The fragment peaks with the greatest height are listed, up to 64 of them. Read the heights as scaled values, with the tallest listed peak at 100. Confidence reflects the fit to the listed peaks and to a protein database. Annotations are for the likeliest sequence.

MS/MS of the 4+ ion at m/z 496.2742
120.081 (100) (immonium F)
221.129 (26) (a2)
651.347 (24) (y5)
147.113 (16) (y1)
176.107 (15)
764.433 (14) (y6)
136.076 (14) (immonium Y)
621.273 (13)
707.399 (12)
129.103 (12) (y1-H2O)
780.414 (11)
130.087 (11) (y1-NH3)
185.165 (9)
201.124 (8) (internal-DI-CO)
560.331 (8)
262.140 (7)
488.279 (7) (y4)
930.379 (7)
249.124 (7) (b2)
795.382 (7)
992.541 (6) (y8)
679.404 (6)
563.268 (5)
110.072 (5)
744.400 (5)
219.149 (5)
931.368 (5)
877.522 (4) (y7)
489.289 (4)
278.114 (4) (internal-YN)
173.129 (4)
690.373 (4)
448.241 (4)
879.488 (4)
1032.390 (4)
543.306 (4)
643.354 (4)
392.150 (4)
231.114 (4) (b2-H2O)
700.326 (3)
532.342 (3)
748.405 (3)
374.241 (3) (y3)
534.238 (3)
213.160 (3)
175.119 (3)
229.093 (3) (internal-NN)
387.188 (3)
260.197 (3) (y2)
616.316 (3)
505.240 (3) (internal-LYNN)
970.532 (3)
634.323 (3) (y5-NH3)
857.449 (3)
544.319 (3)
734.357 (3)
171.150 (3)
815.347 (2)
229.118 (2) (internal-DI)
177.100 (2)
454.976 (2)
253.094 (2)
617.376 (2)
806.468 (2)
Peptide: FTSVRGDKVDILYNNIK, 99%
Modifications: none; Elemental formula: C89H144N24O27; Monoisotopic mass: 1981.0633 Da; Precursor error: +2.2 ppm; Cleavages seen: 9 of 16; Observed mass: 1981.068 Da; Order taken from the database: F1-T2, S3-V9

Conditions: The sample was taken from Homo sapiens. Recorded for this sample: strain: HEK293T; material: cells; method: Q Exactive, data-dependent MS/MS. Enzyme: trypsin. For these spectra the fragmentation method was HCD.